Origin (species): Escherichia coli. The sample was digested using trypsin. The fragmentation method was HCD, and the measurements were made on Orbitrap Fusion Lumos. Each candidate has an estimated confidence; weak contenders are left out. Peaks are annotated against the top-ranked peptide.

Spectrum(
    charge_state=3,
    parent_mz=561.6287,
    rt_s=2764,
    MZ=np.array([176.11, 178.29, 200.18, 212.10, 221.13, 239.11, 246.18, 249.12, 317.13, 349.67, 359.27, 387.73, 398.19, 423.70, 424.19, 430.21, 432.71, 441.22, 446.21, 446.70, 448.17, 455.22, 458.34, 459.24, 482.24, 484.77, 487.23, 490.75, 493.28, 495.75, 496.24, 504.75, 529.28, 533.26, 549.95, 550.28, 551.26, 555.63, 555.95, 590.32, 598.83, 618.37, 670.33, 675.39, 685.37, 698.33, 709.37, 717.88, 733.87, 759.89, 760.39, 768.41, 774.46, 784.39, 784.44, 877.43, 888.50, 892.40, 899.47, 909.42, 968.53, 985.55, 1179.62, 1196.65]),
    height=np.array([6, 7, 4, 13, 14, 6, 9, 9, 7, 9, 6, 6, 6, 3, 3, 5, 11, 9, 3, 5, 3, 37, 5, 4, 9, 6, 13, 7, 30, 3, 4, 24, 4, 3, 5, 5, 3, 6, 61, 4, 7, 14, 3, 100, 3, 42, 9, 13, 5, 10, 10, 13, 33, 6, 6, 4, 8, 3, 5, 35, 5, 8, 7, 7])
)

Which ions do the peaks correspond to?
246.18 = y2 +VK | 359.27 = y3 +I | 458.34 = y4 +V | 618.37 = y5 +C(cam) | 675.39 = y6 +G | 774.46 = y7 +V | 387.73 = y7²⁺ | 888.50 = y8 +N | 985.55 = y9 +P | 493.28 = y9²⁺ | 1196.65 = y11 +PN | 598.83 = y11²⁺ | 717.88 = y13²⁺ +TH | 768.41 = y14²⁺ +T | 249.12 = b2 +FT | 487.23 = b4 +TH | 698.33 = b6 +PN | 349.67 = b6²⁺ | 398.19 = b7²⁺ +P | 909.42 = b8 +N | 455.22 = b8²⁺ | 504.75 = b9²⁺ +V | 533.26 = b10²⁺ +G | 968.53 = y9-NH3 | 484.77 = y9-NH3²⁺ | 1179.62 = y11-NH3 | 590.32 = y11-NH3²⁺ | 709.37 = y13-NH3²⁺ | 892.40 = b8-NH3 | 446.21 = b8-H2O²⁺ | 446.70 = b8-NH3²⁺ | 495.75 = b9-H2O²⁺ | 496.24 = b9-NH3²⁺ | 221.13 = a2 | 459.24 = a4 | 670.33 = a6 | 555.63 = parent-H2O³⁺ | 555.95 = parent-NH3³⁺ | 212.10 = int PN | 239.11 = int TH | 317.13 = int VGC(cam) | 430.21 = int GC(cam)VI

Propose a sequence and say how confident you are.
- FTTHPNPNVGC(cam)VIVK - very high

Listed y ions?
y2, y3, y4, y5, y6, y7, y8, y9, y11, y13 and y14.

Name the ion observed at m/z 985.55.
At m/z 985.55: y9, corresponding to the last 9 residues (PNVGCVIVK), charge 1+.

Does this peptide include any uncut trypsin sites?
No site was missed.

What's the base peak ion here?
m/z 675.39 corresponds to y6, i.e. the last 6 residues (GCVIVK), charge 1+.